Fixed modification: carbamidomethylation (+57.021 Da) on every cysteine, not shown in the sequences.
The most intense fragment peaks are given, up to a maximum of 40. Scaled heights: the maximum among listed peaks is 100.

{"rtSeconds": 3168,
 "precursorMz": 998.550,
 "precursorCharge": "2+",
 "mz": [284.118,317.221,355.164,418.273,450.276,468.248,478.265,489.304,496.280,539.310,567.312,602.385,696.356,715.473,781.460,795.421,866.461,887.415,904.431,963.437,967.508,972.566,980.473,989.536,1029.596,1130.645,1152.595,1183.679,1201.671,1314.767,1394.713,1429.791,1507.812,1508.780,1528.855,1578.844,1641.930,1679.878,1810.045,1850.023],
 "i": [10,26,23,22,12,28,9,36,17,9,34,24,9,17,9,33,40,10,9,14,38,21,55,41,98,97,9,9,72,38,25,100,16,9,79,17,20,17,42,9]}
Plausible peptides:
1. DAPALVDLATGQEILATGIK (confidence 0.99)
Mods: none
Bond coverage: 17 of 19
Observed mass: 1995.085 Da
Order not fixed by the main ion series: D1-A2, G18-I19
Fragment ions: b3 at 284.12, y3 at 317.22, b4 at 355.16, y4 at 418.27, b5 at 468.25, y5 at 489.30, internal PALVD at 496.28, b6 at 567.31, y6 at 602.39, y7 at 715.47, b8 at 795.42, b9 at 866.46, b10 at 967.51, y9 at 972.57, precursor-H2O++ at 989.54, y10 at 1029.60, y11 at 1130.65, b12 at 1152.60, y12-H2O at 1183.68, y12 at 1201.67, y13 at 1314.77, b14 at 1394.71, y14 at 1429.79, b15 at 1507.81, y15 at 1528.86, b16 at 1578.84, y16 at 1641.93, b17 at 1679.88, y18 at 1810.05, b19 at 1850.02

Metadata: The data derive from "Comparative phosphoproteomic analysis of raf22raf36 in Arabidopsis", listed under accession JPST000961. Sample organism: Arabidopsis thaliana. Peptides were generated by digestion with trypsin. Acquired on TripleTOF 5600.